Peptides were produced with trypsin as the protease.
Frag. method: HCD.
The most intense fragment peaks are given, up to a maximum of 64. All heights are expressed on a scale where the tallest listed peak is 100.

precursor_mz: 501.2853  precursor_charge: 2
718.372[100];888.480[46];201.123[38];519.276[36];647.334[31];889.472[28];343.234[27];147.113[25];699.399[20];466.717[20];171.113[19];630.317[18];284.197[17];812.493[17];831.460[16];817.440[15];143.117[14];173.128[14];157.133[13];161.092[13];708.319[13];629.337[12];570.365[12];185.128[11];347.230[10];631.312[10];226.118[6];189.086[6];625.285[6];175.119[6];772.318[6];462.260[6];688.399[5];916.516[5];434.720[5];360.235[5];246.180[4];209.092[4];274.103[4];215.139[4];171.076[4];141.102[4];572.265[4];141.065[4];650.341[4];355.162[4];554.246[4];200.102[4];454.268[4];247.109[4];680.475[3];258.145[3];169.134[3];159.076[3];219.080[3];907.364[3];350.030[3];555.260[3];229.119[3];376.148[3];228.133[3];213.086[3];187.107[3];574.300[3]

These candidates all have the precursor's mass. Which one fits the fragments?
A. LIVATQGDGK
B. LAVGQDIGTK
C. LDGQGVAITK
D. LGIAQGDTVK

Answer D: LGIAQGDTVK. Matching b and y ions: 2 for A, 6 for B, 3 for C and 11 for D.

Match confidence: high
Assignments: 143.117 a2; 147.113 y1; 157.133 internal-IA-CO; 171.113 b2; 173.128 internal-TV-CO; 185.128 internal-IA; 200.102 internal-AQ; 201.123 internal-TV; 246.180 y2; 274.103 internal-GDT; 284.197 b3; 347.230 y3; 462.260 y4; 519.276 y5; 630.317 y6-NH3; 647.334 y6; 718.372 y7; 831.460 y8; 888.480 y9